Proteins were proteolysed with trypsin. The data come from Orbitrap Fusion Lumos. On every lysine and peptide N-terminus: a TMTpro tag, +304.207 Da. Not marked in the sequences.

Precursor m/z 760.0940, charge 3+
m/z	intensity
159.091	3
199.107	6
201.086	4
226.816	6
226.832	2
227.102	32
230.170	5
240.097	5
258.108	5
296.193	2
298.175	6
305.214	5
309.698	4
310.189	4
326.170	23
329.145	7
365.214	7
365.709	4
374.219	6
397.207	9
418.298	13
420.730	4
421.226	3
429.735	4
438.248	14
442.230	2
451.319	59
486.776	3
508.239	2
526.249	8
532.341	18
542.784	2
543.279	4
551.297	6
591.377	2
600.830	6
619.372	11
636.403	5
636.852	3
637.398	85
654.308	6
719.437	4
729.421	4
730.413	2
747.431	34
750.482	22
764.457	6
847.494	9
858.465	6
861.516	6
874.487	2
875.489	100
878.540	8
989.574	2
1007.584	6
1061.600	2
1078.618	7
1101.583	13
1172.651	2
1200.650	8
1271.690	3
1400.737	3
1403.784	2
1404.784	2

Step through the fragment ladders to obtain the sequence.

The precursor is at m/z 760.0940, its charge is 3+, and its neutral mass is 2277.260 Da.

y series, C-terminal end first, starting from the mass of water plus a proton (19.018):
y1 451.319: +432.301 = K(+304.21)
y2 637.398: +186.079 = W
y3 750.482: +113.084 = L/I
y4 878.540: +128.058 = Q
y5 1007.584: +129.044 = E
y6 1078.618: +71.034 = A
y(n) 1403.784: +325.166 = a gap of unknown composition
Last y -> MH+ (whole peptide): 874.48 = a gap of unknown composition

b series, N-terminal end first, starting from the mass of a proton (1.007):
b1 418.298: +417.291 = L/I with the terminal +304.21
b2 532.341: +114.043 = N
b3 619.372: +87.031 = S
b4 747.431: +128.059 = Q
b5 875.489: +128.058 = Q
b7 1101.583: +226.094 = maybe E + P; order not shown
b8 1200.650: +99.067 = V
b9 1271.690: +71.040 = A
b10 1400.737: +129.047 = E

These singly charged ions give only part of the sequence: LNSQQ<gap 226.094>VAEQLWK. Read L as L or I.

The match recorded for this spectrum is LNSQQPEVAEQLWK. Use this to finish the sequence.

Gap 226.094 -> PE (226.095)
Whole peptide: calculated 2277.261 Da, measured 2277.260.

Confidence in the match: firm, 99%
Fragment annotation: 159.09 = immonium W; 199.11 = internal-PE-CO; 201.09 = internal-AE; 227.10 = internal-PE; 240.10 = internal-EQ-H2O; 258.11 = internal-EQ; 305.21 = intact tag; 326.17 = internal-PEV; 329.15 = internal-AEQ; 397.21 = internal-PEVA; 418.30 = b1; 442.23 = internal-AEQL; 451.32 = y1; 526.25 = internal-PEVAE; 532.34 = b2; 591.38 = a3; 619.37 = b3; 637.40 = y2; 654.31 = internal-PEVAEQ; 719.44 = a4; 729.42 = b4-H2O; 747.43 = b4; 750.48 = y3; 847.49 = a5; 858.47 = b5-NH3; 861.52 = y4-NH3; 875.49 = b5; 878.54 = y4; 989.57 = y5-H2O; 1007.58 = y5; 1061.60 = y6-NH3; 1078.62 = y6; 1101.58 = b7; 1172.65 = a8; 1200.65 = b8; 1271.69 = b9; 1400.74 = b10; 1403.78 = y9; 1404.78 = y9 13C